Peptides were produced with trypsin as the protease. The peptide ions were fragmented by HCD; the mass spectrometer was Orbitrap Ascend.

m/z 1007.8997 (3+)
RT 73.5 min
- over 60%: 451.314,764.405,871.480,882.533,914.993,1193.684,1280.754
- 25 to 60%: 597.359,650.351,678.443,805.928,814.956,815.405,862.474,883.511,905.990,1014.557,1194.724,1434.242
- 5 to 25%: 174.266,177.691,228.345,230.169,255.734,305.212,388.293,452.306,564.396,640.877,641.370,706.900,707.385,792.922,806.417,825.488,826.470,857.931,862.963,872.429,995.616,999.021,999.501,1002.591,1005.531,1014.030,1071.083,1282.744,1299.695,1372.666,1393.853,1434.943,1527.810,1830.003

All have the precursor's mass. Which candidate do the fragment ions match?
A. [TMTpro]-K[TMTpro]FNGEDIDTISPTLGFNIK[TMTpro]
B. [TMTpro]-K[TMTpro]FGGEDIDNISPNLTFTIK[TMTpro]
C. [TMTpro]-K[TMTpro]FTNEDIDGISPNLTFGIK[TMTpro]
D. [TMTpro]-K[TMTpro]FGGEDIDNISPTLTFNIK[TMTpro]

Final answer: A, [TMTpro]-K[TMTpro]FNGEDIDTISPTLGFNIK[TMTpro].

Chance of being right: 0.99
Fragment assignments: 305.21 whole tag, 451.31 y(1), 564.40 y(2), 597.36 y(8)^2+, 640.88 y(9)^2+, 641.37 b(6)-H2O^2+, 650.35 b(6)^2+, 678.44 y(3), 706.90 b(7)^2+, 764.41 b(8)^2+, 805.93 b(9)-H2O^2+, 806.42 b(9)-NH3^2+, 814.96 b(9)^2+, 862.47 b(10)-H2O^2+, 862.96 b(10)-NH3^2+, 871.48 b(10)^2+, 882.53 y(5), 905.99 b(11)-H2O^2+, 914.99 b(11)^2+, 995.62 y(6), 1005.53 b(13)-NH3^2+, 1014.03 b(13)^2+, 1280.75 y(9), 1299.70 b(6), 1393.85 y(10), 1527.81 b(8)